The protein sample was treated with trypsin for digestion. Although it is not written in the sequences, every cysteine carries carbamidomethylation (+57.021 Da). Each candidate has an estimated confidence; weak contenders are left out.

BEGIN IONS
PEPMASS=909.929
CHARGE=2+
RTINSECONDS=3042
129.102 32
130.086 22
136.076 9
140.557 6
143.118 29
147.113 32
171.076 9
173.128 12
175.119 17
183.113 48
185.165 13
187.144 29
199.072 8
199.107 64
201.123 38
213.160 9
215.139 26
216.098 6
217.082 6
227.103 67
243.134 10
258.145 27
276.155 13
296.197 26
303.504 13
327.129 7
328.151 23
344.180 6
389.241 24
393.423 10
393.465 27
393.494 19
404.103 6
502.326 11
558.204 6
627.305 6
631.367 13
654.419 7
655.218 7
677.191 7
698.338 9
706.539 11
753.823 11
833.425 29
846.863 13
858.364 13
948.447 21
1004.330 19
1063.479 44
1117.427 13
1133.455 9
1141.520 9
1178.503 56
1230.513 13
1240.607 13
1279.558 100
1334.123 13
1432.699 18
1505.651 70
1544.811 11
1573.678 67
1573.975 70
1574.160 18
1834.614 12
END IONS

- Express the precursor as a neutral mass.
  Evaluating 2 × (m/z − 1.00728) gives 1817.843 Da.

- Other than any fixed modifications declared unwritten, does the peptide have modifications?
  Yes, the peptide is modified: deamidation on N7.

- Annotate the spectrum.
  129.102: y1-H2O, 130.086: y1-NH3, 147.113: y1, 173.128: a2, 183.113: b2-H2O, 187.144: internal TI-CO, 199.072: internal TN[+0.9840]-H2O, 199.107: internal PE-CO, 201.123: b2, 215.139: internal TI, 217.082: internal TN[+0.9840], 227.103: internal PE, 243.134: internal EI, 258.145: y2-H2O, 276.155: y2, 296.197: b3-H2O, 328.151: internal PET, 389.241: y3, 502.326: y4, 558.204: internal PETN[+0.9840]D, 631.367: y5, 833.425: y7, 948.447: y8, 1063.479: y9, 1178.503: y10, 1279.558: y11, 1505.651: y13

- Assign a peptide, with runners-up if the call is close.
  VTIPETN[+0.9840]DDSDEILEK (99%)

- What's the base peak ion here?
  The ion at m/z 1279.558 is y11, corresponding to the last 11 residues (TNDDSDEILEK), charge 1+.

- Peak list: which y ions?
  y1, y2, y3, y4, y5, y7, y8, y9, y10, y11 and y13.

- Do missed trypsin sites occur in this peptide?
  Zero missed sites.

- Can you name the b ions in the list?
  b2.